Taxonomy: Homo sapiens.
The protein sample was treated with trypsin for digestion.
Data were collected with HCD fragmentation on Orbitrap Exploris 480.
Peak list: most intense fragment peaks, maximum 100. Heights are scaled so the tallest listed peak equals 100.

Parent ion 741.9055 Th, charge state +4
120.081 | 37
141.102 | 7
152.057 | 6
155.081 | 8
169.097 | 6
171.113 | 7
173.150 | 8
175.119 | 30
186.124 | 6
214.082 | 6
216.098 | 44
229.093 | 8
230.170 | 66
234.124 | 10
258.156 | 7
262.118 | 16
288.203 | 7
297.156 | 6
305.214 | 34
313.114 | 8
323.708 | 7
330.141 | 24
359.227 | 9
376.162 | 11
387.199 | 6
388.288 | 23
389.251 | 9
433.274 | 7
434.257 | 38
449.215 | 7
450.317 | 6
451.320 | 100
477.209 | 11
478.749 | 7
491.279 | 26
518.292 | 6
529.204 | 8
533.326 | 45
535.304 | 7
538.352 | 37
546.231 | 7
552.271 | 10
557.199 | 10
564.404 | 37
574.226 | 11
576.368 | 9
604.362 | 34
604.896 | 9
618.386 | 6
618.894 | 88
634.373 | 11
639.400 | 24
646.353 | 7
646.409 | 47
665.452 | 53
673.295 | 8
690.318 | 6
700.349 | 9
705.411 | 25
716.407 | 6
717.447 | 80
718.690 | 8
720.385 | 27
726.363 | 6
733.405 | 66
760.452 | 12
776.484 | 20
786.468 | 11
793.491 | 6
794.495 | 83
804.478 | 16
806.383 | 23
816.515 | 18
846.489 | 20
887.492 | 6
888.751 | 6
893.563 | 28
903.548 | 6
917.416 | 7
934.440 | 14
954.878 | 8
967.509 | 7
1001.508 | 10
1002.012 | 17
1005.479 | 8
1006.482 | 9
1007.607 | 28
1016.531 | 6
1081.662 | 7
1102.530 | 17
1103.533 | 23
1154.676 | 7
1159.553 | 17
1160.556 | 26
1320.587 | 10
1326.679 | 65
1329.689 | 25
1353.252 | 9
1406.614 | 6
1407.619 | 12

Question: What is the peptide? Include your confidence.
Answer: (+304.21)-ETVAVK(+304.21)PTENNEEEFTSK(+304.21)
Estimated confidence: very high
Also possible: n/a

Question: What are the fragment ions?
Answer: imm(F) 120.081 | tag ion 305.214 | b(1) 434.257 | y(1) 451.320 | b(2) 535.304 | y(2) 538.352 | b(6) 2+ 618.894 | b(3) 634.373 | y(3) 639.400 | b(4) 705.411 | int. K(+304.21)PTE 760.452 | a(5) 776.484 | y(4) 786.468 | b(5) 804.478

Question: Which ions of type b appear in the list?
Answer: b1, b2, b3, b4, b5 and b6.